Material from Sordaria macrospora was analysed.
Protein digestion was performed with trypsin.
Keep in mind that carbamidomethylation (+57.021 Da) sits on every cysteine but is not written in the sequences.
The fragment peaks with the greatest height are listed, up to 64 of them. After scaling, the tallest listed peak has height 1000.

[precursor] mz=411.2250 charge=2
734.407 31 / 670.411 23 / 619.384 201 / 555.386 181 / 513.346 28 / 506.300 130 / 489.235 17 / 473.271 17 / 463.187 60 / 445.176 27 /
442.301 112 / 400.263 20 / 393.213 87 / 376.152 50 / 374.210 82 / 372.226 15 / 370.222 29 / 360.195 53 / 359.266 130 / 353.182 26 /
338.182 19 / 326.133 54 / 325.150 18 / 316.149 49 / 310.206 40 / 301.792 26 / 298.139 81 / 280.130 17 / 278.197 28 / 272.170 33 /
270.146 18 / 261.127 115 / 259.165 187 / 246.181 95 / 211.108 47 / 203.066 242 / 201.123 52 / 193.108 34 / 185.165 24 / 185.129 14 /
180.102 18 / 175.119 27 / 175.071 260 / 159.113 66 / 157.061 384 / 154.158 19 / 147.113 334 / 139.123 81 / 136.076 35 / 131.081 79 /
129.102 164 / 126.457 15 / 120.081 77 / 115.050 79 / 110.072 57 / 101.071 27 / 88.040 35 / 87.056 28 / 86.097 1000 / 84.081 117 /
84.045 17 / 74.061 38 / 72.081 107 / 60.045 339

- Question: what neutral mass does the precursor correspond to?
  By the relation M = (m/z − 1.00728) × 2, M is 820.435 Da.

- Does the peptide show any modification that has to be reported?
  Yep: oxidation on M4.

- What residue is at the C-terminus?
  Lysine [K].

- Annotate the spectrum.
  a1 (60.045), immonium V (72.081), immonium K-NH3 (84.081), immonium L/I (86.097), immonium D (88.040), y1-H2O (129.102), y1 (147.113), a2 (175.071), b2 (203.066), y2 (246.181), LM(+15.99) internal (261.127), b3-H2O (298.139), b3 (316.149), y3 (359.266), M(+15.99)LV internal (360.195), LM(+15.99)L internal (374.210), DLM(+15.99) internal (376.152), y4-CH4SO (442.301), b4-H2O (445.176), b4 (463.187), DLM(+15.99)L internal (489.235), y4 (506.300), y5-CH4SO (555.386), y5 (619.384), y6-CH4SO (670.411), y6 (734.407)

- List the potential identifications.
  1. SDLM(+15.99)LVK (0.99)

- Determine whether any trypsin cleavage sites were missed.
  None.

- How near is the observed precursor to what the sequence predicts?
  Referenced to the computed m/z of 411.2255, the error is -1.2 ppm.

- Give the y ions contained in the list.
  y1, y2, y3, y4, y5 and y6.